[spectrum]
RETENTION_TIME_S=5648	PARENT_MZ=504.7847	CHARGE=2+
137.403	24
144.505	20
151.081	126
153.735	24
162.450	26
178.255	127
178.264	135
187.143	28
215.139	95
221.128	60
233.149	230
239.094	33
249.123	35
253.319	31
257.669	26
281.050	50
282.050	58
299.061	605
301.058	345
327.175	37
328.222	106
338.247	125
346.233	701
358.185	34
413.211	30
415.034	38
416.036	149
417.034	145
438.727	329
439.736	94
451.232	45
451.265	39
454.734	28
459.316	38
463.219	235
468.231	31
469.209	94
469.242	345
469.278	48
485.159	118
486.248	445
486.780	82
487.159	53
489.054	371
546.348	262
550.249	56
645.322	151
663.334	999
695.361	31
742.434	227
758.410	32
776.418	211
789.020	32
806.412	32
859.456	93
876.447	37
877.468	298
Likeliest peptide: TFDVSILTI
ID confidence: 50%
Not ruled out: TFDVSLLTI (confidence 50%)
Neutral mass: 1007.555 Da
Marked peaks, taking the likeliest candidate: 215.14: y2-H2O, 221.13: a2, 233.15: y2, 249.12: b2, 328.22: y3-H2O, 346.23: y3, 459.32: y4, 463.22: b4, 546.35: y5, 550.25: b5, 645.32: b6-H2O, 663.33: b6, 742.43: y7-H2O, 758.41: b7-H2O, 776.42: b7, 859.46: b8-H2O, 877.47: b8

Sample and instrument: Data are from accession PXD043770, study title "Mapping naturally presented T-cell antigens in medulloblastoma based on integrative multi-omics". Organism of origin: Homo sapiens. Conditions of this sample: material: brain tumor tissue; clinical group: medulloblastoma; extract: HLA class I immunoprecipitation (W6/32). Was there a digestion step? No, the peptides were measured without protease treatment. Acquisition: CID on Orbitrap Fusion Lumos.